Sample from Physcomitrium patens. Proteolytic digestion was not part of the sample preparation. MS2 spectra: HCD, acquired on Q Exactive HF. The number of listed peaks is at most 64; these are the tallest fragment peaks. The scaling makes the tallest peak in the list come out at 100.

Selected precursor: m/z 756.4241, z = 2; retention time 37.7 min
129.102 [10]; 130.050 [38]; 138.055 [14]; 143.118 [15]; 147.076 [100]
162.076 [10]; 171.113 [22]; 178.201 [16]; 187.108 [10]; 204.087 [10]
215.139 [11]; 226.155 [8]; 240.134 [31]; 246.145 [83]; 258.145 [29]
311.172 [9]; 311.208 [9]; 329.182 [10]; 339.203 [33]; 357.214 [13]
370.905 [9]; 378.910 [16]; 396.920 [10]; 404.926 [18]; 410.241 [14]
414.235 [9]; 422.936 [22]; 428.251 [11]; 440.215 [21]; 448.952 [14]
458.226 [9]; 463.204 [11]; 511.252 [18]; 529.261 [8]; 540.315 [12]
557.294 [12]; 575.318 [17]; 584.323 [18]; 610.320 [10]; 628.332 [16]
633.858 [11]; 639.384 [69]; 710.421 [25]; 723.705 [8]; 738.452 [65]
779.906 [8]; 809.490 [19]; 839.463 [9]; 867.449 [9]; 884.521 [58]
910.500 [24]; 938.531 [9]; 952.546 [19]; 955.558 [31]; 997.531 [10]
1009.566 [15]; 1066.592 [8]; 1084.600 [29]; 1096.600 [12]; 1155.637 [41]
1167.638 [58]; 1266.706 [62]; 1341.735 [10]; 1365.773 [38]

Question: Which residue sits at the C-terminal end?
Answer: Glutamine, written Q.

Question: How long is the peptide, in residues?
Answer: Number of residues: 15.

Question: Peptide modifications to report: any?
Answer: None.

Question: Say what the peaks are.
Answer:
mz,ion
147.08,y1+ +Q
246.15,y2+ +V
884.52,y8+
955.56,y9+ +A
1084.60,y10+ +E
1155.64,y11+ +A
1341.74,y13+ +SV
171.11,b2+ +AV
258.15,b3+ +S
357.21,b4+ +V
428.25,b5+ +A
557.29,b6+ +E
628.33,b7+ +A
952.55,b10+ +PKV
1167.64,b12+ +SQ
584.32,b12++
1266.71,b13+ +V
633.86,b13++
1365.77,b14+ +V
130.05,y1-NH3+
938.53,y9-NH3+
1066.59,y10-H2O+
240.13,b3-H2O+
339.20,b4-H2O+
410.24,b5-H2O+
610.32,b7-H2O+
575.32,b12-H2O++
143.12,a2+
187.11,int VS
226.16,int PK
414.24,int VSQV
540.32,int PKVSQ
639.38,int PKVSQV

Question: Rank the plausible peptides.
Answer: AVSVAEAPKVSQVVQ
Assignment confidence: confident, 99%

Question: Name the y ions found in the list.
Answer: y1, y2, y8, y9, y10, y11 and y13.

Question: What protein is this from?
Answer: Flavodoxin-like domain-containing protein (LOC112284006, A9RQ00), residues 66 to 80.